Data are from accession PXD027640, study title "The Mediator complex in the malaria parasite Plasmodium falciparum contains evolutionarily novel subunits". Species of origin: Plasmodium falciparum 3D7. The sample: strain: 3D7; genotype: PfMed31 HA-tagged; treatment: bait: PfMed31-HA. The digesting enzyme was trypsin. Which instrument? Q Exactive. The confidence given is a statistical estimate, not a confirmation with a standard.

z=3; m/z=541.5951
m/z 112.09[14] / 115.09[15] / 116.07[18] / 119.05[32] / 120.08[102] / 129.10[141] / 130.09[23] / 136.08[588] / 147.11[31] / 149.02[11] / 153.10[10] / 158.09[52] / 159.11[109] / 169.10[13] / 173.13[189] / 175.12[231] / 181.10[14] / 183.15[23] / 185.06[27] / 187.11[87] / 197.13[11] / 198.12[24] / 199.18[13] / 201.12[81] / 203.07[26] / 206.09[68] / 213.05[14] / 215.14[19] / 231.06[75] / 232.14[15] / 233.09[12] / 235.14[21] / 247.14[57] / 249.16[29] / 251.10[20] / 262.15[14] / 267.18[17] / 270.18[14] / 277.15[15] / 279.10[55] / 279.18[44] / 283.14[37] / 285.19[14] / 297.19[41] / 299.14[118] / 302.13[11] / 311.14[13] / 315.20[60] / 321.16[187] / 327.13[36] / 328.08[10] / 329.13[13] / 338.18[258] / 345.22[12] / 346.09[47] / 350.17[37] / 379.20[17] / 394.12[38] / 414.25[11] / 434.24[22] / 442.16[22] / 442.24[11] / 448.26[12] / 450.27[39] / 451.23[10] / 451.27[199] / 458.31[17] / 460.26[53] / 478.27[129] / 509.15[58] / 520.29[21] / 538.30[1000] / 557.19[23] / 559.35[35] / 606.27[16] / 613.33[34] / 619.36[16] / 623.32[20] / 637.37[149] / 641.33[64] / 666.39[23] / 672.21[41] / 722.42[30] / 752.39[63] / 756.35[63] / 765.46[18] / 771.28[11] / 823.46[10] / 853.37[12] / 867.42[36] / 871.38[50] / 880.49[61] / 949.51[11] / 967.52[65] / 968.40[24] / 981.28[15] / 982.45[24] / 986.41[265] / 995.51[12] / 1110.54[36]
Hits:
1) KSVYYDDDVSLYR - 99%
Modified residues: none; Monoisotopic mass: 1621.7624 Da; Error: +0.7 ppm; Share of listed intensity explained: 78%; Bond coverage: 10 of 12; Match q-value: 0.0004; Species: Plasmodium falciparum; Measured neutral mass: 1621.763 Da; Residues the ladder does not order: K1-V3
Marked peaks:
112.09	imm R-NH3
136.08	imm Y
158.09	y1-NH3+
159.11	internal-SV-CO
169.10	internal-SV-H2O
173.13	internal-SL-CO
175.12	y1+
187.11	internal-SV
198.12	b2-H2O+
201.12	internal-SL
203.07	internal-DD-CO
231.06	internal-DD
249.16	internal-LY-CO
251.10	internal-YD-CO
277.15	internal-LY
279.10	internal-YD
297.19	b3-H2O+
299.14	internal-YY-CO
302.13	internal-DVS
315.20	b3+
321.16	y2-NH3+
327.13	internal-YY
338.18	y2+
346.09	internal-DDD
350.17	internal-SVY
394.12	internal-YDD
434.24	y3-NH3+
442.16	internal-YYD
450.27	a4+
451.27	y3+
460.26	b4-H2O+
478.27	b4+
509.15	internal-YDDD
520.29	y4-H2O+
538.30	y4+
557.19	internal-YYDD
613.33	a5+
619.36	y5-H2O+
623.32	b5-H2O+
637.37	y5+
641.33	b5+
752.39	y6+
756.35	b6+
853.37	b7-H2O+
867.42	y7+
871.38	b7+
968.40	b8-H2O+
982.45	y8+
986.41	b8+